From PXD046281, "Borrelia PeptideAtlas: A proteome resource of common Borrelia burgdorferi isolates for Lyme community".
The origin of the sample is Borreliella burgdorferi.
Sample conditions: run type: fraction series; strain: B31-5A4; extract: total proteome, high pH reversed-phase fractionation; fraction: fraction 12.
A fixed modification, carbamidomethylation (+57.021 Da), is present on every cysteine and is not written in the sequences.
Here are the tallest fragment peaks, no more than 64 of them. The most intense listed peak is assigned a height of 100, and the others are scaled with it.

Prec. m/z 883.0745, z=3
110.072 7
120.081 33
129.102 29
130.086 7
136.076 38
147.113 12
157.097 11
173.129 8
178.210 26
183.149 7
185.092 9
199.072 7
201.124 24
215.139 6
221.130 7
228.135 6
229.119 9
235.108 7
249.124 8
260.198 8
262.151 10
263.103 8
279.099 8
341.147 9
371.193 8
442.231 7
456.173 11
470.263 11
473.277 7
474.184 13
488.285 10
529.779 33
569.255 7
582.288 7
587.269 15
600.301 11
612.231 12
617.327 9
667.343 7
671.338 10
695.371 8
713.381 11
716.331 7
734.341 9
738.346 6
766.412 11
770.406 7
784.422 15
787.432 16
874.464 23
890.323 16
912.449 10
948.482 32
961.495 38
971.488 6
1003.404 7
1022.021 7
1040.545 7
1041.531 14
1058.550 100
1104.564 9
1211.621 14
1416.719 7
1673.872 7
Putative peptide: not identified